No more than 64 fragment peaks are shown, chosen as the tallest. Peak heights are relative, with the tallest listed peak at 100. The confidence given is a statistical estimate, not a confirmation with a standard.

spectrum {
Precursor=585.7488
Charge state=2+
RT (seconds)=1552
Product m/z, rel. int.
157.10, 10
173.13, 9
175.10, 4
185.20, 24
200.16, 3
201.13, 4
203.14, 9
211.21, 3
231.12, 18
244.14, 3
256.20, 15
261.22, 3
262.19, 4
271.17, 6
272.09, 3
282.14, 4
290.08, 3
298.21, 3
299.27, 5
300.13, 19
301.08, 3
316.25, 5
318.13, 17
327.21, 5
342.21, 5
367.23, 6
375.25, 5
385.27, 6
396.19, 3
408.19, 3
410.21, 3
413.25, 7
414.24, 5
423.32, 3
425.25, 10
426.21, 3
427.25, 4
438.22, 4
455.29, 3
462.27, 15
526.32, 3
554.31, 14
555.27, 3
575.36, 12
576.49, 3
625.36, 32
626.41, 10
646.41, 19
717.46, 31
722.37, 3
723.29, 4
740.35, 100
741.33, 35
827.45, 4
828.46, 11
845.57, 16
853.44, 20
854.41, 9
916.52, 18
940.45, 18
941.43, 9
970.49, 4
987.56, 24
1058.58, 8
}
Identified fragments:
175.10 → y1 +R
262.19 → y2 +S
425.25 → y3 +Y
554.31 → y4 +E
625.36 → y5 +A
740.35 → y6 +D
853.44 → y7 +I
427.25 → y7(2+)
940.45 → y8 +S
231.12 → b2 +DD
318.13 → b3 +S
157.10 → y1-H2O
244.14 → y2-H2O
408.19 → y3-NH3
722.37 → y6-H2O
723.29 → y6-NH3
300.13 → b3-H2O
413.25 → b4-H2O
203.14 → a2
290.08 → a3
426.21 → y3 iso1
555.27 → y4 iso1
626.41 → y5 iso1
741.33 → y6 iso1
854.41 → y7 iso1
941.43 → y8 iso1
Match: DDSIDAEYSR
Posterior probability: 99%
Molecular formula: C47H71N13O22
Precursor mass error: -0.5 ppm
Intensity explained: 55%
Bonds covered: 8 of 9
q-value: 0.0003
Precursor neutral mass: 1169.483 Da
Residues the ladder does not order: none

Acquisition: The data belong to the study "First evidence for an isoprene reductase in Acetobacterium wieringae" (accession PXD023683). Experimental condition: organism: enrichment culture (Acetobacterium wieringae and Comamonas sp.); material: cells; medium: H2/bicarbonate minimal medium; treatment: isoprene; time: 10 days. Proteolytic enzyme: trypsin. Setup: Orbitrap Fusion Lumos, HCD. MS2 resolution: low (0.5 m/z tolerance).